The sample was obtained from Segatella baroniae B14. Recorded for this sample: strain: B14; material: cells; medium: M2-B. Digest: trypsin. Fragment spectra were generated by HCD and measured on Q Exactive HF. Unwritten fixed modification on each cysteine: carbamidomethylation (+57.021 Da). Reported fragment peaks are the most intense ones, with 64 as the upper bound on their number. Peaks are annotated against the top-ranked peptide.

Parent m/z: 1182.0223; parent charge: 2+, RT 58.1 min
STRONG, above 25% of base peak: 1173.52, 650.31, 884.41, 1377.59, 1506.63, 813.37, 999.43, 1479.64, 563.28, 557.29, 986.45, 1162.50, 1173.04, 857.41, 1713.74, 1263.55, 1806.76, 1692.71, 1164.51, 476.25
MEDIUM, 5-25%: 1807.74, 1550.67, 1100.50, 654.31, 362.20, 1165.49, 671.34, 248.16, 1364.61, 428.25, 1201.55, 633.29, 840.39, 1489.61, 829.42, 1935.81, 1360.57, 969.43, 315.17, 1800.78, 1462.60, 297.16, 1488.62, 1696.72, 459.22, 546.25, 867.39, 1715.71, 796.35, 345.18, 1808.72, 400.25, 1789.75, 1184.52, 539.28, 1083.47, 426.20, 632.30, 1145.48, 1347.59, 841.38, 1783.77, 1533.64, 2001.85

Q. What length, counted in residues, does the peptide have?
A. The peptide has 20 residues.

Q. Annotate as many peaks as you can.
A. 248.16 y2, 362.20 y3, 476.25 y4, 563.28 y5, 650.31 y6, 813.37 y7, 884.41 y8, 999.43 y9, 1162.50 y10, 1263.55 y11, 1377.59 y12, 1506.63 y13, 1692.71 y14, 1806.76 y15, 1935.81 y16, 315.17 b3, 428.25 b4, 557.29 b5, 671.34 b6, 857.41 b7, 986.45 b8, 1100.50 b9, 1201.55 b10, 1364.61 b11, 1479.64 b12, 1550.67 b13, 1713.74 b14, 1800.78 b15, 2001.85 b17, 345.18 y3-NH3, 459.22 y4-NH3, 546.25 y5-NH3, 632.30 y6-H2O, 633.29 y6-NH3, 796.35 y7-NH3, 867.39 y8-NH3, 1145.48 y10-NH3, 1360.57 y12-NH3, 1488.62 y13-H2O, 1489.61 y13-NH3, 297.16 b3-H2O, 539.28 b5-H2O, 654.31 b6-NH3, 840.39 b7-NH3, 969.43 b8-NH3, 1083.47 b9-NH3, 1184.52 b10-NH3, 1347.59 b11-NH3, 1462.60 b12-NH3, 1533.64 b13-NH3, 1696.72 b14-NH3, 400.25 a4, 829.42 a7, 1173.52 precursor-NH3 2+

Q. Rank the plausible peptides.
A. KGELENWENTYDAYSSNNTK - very strong, 99%

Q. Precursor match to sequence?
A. By calculation the m/z is 1182.0248, which means an error of -2.1 ppm.